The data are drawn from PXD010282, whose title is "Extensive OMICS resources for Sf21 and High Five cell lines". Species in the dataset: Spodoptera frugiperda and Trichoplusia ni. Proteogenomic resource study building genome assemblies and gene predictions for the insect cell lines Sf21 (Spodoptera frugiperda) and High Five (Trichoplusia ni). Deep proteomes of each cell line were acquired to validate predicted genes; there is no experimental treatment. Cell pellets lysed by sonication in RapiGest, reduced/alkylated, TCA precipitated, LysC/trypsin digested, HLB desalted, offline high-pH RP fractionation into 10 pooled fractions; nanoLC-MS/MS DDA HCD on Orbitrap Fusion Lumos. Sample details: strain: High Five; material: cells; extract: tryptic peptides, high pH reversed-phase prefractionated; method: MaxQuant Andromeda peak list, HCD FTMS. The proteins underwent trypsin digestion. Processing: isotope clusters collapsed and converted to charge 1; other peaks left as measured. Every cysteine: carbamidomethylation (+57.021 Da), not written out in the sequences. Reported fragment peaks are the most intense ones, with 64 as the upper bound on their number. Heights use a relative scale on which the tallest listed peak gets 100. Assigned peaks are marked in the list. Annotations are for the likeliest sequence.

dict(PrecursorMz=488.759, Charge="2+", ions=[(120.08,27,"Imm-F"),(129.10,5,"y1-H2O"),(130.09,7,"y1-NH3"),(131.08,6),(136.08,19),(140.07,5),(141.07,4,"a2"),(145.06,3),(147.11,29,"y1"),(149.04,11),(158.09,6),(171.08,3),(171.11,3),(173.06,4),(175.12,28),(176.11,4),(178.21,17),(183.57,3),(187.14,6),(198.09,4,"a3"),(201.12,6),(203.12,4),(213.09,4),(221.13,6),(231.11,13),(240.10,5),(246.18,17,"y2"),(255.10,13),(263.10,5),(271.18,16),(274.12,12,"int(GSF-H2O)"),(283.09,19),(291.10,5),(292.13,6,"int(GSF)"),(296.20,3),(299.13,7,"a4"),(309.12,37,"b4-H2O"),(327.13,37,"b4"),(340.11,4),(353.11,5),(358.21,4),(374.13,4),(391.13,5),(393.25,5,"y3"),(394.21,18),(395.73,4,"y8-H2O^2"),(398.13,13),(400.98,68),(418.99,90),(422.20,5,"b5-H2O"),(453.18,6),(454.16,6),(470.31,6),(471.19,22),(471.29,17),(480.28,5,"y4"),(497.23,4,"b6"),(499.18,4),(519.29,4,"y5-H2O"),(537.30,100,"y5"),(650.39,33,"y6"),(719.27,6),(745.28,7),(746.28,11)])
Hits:
- [-17.0265]-QGGTLGSFVK (prob. 0.99)
Bonds covered: 6 of 9
Protein: Glutathione peroxidase (LOC113505219, A0A7E5WTY5)
Observed mass: 975.503 Da
Stretches of unproven order: Q1-T4